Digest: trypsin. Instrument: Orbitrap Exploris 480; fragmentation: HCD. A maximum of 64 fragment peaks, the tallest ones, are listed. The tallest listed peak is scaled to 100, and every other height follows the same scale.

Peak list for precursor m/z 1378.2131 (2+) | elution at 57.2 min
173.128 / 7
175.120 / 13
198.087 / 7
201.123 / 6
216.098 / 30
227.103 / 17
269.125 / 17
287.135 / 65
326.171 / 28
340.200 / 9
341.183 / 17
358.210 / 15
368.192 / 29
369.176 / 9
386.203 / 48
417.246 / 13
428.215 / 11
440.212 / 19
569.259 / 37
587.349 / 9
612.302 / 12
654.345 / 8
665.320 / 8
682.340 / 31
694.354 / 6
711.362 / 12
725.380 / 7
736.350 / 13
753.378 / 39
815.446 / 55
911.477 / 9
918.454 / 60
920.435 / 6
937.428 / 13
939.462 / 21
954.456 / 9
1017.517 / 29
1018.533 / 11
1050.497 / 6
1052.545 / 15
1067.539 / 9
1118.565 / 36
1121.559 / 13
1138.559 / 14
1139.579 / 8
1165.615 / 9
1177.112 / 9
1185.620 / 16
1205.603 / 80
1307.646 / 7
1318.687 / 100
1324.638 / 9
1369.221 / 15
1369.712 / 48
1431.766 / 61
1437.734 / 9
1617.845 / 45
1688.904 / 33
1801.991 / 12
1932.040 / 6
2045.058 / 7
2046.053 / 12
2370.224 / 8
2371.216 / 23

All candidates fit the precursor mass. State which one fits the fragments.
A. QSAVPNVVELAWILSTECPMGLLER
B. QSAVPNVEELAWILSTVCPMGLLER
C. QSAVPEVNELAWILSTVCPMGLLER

Selected: C, QSAVPEVNELAWILSTVCPMGLLER.

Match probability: 0.99
Fragment ions: {"y1": 175.120, "y3": 417.246, "y5": 587.349, "y7": 815.446, "y8": 918.454, "y9": 1017.517, "y10": 1118.565, "y11": 1205.603, "y12": 1318.687, "y13": 1431.766, "y14": 1617.845, "y15": 1688.904, "y16": 1801.991, "y18": 2045.058, "y21": 2370.224, "y21++": 1185.620, "b2": 216.098, "b3": 287.135, "b4": 386.203, "b6": 612.302, "b7": 711.362, "b9": 954.456, "b10": 1067.539, "b11": 1138.559, "b12": 1324.638, "b13": 1437.734, "y21-NH3++": 1177.112, "b2-H2O": 198.087, "b3-H2O": 269.125, "b4-H2O": 368.192, "b4-NH3": 369.176, "b9-NH3": 937.428, "b10-NH3": 1050.497, "b11-NH3": 1121.559, "b12-NH3": 1307.646, "a4": 358.210, "precursor-H2O++": 1369.221, "precursor-NH3++": 1369.712, "internal LS-CO": 173.128, "internal LS": 201.123, "internal PE": 227.103, "internal VPE": 326.171, "internal NELA": 428.215, "internal PEVN": 440.212, "internal PEVNE": 569.259, "internal PEVNEL": 682.340, "y18 13C": 2046.053, "y21 13C": 2371.216}